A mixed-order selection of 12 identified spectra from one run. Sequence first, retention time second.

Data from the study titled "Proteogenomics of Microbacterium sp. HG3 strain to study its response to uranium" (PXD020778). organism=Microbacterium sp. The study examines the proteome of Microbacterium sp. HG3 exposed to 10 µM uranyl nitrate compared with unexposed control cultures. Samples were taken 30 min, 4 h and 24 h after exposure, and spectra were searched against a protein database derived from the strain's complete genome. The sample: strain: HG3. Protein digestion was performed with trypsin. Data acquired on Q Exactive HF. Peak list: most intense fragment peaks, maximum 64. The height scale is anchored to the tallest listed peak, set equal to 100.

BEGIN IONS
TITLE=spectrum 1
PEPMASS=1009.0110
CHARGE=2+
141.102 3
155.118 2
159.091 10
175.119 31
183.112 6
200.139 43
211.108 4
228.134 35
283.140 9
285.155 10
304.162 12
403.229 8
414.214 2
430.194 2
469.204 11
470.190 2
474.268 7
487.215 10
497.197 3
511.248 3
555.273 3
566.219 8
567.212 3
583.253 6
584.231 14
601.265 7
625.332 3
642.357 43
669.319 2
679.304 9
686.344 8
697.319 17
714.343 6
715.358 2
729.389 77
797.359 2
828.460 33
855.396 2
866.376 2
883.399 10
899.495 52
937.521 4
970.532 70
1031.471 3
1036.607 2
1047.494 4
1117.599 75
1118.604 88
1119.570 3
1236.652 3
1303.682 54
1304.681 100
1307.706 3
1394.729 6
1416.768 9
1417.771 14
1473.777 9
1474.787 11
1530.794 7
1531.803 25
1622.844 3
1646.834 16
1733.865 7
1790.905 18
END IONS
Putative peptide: NLGSDGGLWFAAVSPAAVER
Posterior probability: 99%
Ion assignments:
175.119: y1
304.162: y2
403.229: y3
474.268: y4
642.357: y6
729.389: y7
828.460: y8
899.495: y9
970.532: y10
1117.599: y11
1303.682: y12
1416.768: y13
1473.777: y14
1530.794: y15
228.134: b2
285.155: b3
487.215: b5
601.265: b7
714.343: b8
1047.494: b10
625.332: y6-NH3
211.108: b2-NH3
469.204: b5-H2O
470.190: b5-NH3
583.253: b7-H2O
584.231: b7-NH3
697.319: b8-NH3
883.399: b9-NH3
200.139: a2
686.344: a8
414.214: GGLW internal
159.091: imm W
1118.604: y11 isotope
1417.771: y13 isotope
1474.787: y14 isotope
RT: 98.6 min

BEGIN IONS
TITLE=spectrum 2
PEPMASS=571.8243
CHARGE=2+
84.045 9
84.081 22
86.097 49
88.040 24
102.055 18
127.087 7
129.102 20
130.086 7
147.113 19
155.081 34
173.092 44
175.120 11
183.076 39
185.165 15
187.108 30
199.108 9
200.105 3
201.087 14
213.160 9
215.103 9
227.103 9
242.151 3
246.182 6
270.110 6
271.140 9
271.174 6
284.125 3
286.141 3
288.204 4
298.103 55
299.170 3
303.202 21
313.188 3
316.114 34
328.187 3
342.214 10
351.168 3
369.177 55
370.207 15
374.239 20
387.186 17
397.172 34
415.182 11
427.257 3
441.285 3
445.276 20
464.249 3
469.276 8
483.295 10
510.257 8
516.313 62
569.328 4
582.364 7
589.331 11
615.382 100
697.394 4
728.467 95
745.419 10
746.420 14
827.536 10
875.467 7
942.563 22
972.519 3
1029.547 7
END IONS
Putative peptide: EADVIVAAAGVK
Posterior probability: 99%
Ion assignments:
147.113: y1
246.182: y2
303.202: y3
374.239: y4
445.276: y5
516.313: y6
615.382: y7
728.467: y8
827.536: y9
942.563: y10
201.087: b2
316.114: b3
415.182: b4
129.102: y1-H2O
130.086: y1-NH3
183.076: b2-H2O
298.103: b3-H2O
397.172: b4-H2O
510.257: b5-H2O
102.055: a1
173.092: a2
387.186: a4
185.165: VI-CO internal
187.108: DV-CO internal
200.105: AAG internal
213.160: VI internal
215.103: DV internal
242.151: VAA internal
271.140: AAAG internal
286.141: ADV internal
299.170: AAGV internal
313.188: VAAA internal
328.187: DVI internal
427.257: DVIV internal
84.045: imm E-H2O
84.081: imm K-NH3
86.097: imm L/I
88.040: imm D
RT: 45.3 min

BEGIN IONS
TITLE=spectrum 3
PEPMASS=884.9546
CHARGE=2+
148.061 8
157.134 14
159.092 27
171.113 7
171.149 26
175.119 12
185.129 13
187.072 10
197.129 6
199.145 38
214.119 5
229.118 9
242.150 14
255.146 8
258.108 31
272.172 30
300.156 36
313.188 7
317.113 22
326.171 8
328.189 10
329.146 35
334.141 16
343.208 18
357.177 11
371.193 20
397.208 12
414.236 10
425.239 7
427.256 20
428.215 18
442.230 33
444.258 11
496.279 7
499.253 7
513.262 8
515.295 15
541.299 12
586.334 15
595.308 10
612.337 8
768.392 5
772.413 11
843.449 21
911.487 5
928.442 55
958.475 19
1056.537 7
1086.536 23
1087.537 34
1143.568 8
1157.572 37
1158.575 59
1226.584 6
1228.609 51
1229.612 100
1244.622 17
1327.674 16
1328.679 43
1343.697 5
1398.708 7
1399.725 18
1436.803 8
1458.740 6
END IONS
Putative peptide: ALDAAVAAQDAWAATAPR
Posterior probability: 99%
Ion assignments:
175.119: y1
272.172: y2
343.208: y3
444.258: y4
515.295: y5
586.334: y6
772.413: y7
843.449: y8
958.475: y9
1086.536: y10
1157.572: y11
1228.609: y12
1327.674: y13
1398.708: y14
185.129: b2
300.156: b3
371.193: b4
442.230: b5
541.299: b6
612.337: b7
255.146: y2-NH3
157.134: a2
414.236: a5
242.150: AAV internal
258.108: DAA internal
313.188: AAVA internal
357.177: DAAV internal
159.092: imm W
Probably mixed in: VVLDVTSKPPGTIEWE, charge 2, m/z 885.47; its peaks: y1 148.061, b2 199.145, y2 334.141, b4 427.256, y8 928.442, y9 1056.537, y10 1143.568, y11 1244.622, b14 1436.803
RT: 78.5 min

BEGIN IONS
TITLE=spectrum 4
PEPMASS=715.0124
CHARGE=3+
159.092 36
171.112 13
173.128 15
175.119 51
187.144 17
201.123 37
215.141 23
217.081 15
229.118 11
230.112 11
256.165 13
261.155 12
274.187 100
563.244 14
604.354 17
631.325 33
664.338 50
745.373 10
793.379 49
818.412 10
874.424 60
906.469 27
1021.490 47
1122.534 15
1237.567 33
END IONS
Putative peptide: RLMTEWGFTDLEFQDVR
Posterior probability: 99%
Ion assignments:
175.119: y1
274.187: y2
664.338: y5
793.379: y6
906.469: y7
201.123: b3++
631.325: b5
874.424: b7
1021.490: b8
1122.534: b9
1237.567: b10
217.081: TD internal
229.118: DL internal
159.092: imm W
RT: 91.6 min

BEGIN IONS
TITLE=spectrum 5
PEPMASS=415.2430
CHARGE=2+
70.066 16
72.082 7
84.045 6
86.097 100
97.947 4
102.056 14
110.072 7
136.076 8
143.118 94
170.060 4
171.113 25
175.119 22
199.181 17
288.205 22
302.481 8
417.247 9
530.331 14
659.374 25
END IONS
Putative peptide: GLEIEIR
Posterior probability: 95%
Ion assignments:
175.119: y1
288.205: y2
417.247: y3
530.331: y4
659.374: y5
171.113: b2
143.118: a2
84.045: imm E-H2O
86.097: imm L/I
102.056: imm E
RT: 48.9 min

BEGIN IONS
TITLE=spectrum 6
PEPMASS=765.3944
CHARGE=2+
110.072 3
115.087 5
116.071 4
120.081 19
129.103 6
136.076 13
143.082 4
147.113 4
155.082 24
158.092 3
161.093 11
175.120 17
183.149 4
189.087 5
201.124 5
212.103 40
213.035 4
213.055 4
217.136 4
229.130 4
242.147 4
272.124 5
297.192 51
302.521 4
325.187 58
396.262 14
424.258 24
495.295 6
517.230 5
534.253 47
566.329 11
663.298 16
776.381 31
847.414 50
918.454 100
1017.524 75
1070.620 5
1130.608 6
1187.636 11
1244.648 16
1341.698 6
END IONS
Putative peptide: TSPGGLVAALEPMMR
Posterior probability: 99%
Ion assignments:
175.120: y1
534.253: y4
663.298: y5
776.381: y6
847.414: y7
918.454: y8
1017.524: y9
1130.608: y10
1187.636: y11
1244.648: y12
1341.698: y13
189.087: b2
158.092: y1-NH3
517.230: y4-NH3
161.093: a2
115.087: AA-CO internal
143.082: AA internal
155.082: PG internal
212.103: PGG internal
325.187: PGGL internal
424.258: PGGLV internal
495.295: PGGLVA internal
RT: 92.0 min

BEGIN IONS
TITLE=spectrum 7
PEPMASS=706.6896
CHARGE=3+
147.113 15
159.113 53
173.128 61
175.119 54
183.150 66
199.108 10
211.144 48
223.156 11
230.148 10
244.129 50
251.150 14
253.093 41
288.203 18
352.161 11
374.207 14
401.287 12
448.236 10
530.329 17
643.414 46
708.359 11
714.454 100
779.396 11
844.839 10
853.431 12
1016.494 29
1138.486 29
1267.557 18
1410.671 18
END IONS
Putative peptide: SGVVDHLAEDDEHALEILR
Posterior probability: 99%
Ion assignments:
175.119: y1
288.203: y2
401.287: y3
530.329: y4
643.414: y5
714.454: y6
1410.671: y12
244.129: b3
708.359: b7
779.396: b8
1138.486: b11
1267.557: b12
223.156: HL-CO internal
251.150: HL internal
253.093: DH internal
352.161: VDH internal
RT: 71.1 min

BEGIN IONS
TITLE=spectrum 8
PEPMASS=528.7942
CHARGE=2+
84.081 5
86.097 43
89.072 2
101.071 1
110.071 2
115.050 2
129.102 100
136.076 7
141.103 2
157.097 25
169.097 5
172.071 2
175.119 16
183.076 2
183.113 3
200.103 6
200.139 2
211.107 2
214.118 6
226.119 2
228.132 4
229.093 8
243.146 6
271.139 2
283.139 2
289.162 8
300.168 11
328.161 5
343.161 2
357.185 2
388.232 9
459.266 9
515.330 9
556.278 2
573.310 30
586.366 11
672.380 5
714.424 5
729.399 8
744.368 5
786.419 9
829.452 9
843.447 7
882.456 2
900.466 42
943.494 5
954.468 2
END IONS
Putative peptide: INDQAGALVR
Posterior probability: 99%
Ion assignments:
175.119: y1
515.330: y5
586.366: y6
714.424: y7
829.452: y8
943.494: y9
228.132: b2
343.161: b3
211.107: b2-NH3
200.139: a2
200.103: AGA internal
328.161: QAGA internal
86.097: imm L/I
101.071: imm Q
RT: 24.6 min

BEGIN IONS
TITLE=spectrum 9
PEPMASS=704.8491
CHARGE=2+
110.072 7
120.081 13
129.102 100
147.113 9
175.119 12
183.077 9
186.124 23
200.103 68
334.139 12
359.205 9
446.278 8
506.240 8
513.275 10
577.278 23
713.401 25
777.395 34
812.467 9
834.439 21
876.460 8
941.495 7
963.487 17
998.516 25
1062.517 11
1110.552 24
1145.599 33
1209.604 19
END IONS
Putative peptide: AQFGEVTVAM(ox)PSR
Posterior probability: 99%
Ion assignments:
175.119: y1
359.205: y3
506.240: y4
577.278: y5
777.395: y7
876.460: y8
1062.517: y10
1209.604: y11
200.103: b2
513.275: y5-CH4SO
713.401: y7-CH4SO
812.467: y8-CH4SO
1145.599: y11-CH4SO
183.077: b2-NH3
334.139: FGE internal
120.081: imm F
RT: 41.5 min

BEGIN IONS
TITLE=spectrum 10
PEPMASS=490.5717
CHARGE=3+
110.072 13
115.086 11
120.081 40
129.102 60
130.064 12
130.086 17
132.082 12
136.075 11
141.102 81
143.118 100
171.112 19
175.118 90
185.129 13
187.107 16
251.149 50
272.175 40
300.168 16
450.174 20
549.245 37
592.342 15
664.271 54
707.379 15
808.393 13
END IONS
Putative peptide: IHLDIDVDVC(cam)DR
Posterior probability: 99%
Ion assignments:
175.118: y1
450.174: y3
549.245: y4
664.271: y5
251.149: b2
592.342: b5
707.379: b6
110.072: imm H
RT: 60.3 min

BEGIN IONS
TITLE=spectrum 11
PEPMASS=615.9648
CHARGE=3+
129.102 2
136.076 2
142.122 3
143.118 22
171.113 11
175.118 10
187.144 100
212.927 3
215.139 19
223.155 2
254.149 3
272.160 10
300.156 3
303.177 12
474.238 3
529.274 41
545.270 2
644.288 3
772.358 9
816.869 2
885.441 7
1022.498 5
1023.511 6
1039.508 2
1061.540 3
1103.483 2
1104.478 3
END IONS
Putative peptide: TLGIEYM(ox)HIQDPEQR
Posterior probability: 99%
Ion assignments:
175.118: y1
303.177: y2
529.274: y4
772.358: y6
885.441: y7
1022.498: y8
215.139: b2
272.160: b3
254.149: b3-H2O
187.144: a2
143.118: LG-CO internal
171.113: LG internal
300.156: GIE internal
136.076: imm Y
1023.511: y8 isotope
RT: 43.6 min

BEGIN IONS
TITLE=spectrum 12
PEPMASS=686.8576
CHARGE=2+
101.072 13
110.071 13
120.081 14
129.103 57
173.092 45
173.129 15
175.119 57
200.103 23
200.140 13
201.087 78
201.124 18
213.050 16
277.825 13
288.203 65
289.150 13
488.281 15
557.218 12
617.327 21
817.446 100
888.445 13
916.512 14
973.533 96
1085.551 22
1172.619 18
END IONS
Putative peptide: AEAQGVSLEEALR
Posterior probability: 99%
Ion assignments:
175.119: y1
288.203: y2
488.281: y4
617.327: y5
817.446: y7
916.512: y8
973.533: y9
1172.619: y11
201.087: b2
173.092: a2
173.129: SL-CO internal
200.103: AQ internal
201.124: SL internal
101.072: imm Q
RT: 54.4 min